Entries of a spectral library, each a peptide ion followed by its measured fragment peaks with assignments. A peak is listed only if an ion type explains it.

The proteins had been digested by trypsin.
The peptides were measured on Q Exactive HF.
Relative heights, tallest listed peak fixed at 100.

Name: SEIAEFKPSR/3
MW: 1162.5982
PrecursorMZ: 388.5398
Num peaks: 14
157.134 8 int IA-CO
173.091 9 int AE-CO
175.118 57 y(1)+
180.102 9 y(3)++
185.128 12 int IA
189.086 61 a(2)+
201.087 17 int AE
217.081 19 b(2)+
359.202 100 y(3)+
417.726 20 y(7)++
474.267 16 y(8)++
487.300 13 y(4)+
634.367 18 y(5)+
763.404 36 y(6)+
Reliability: very high, 99%

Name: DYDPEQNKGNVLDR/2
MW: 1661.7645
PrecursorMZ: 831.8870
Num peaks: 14
175.119 33 y(1)+
199.107 9 int PE-CO
227.102 10 int PE
251.102 36 a(2)+
279.098 15 b(2)+
394.125 7 b(3)+
513.772 8 y(9)-NH3++
626.823 6 y(11)-NH3++
635.329 100 y(11)++
673.363 38 y(6)+
801.456 7 y(7)+
915.495 19 y(8)+
1043.561 19 y(9)+
1269.645 22 y(11)+
Reliability: very high, 99%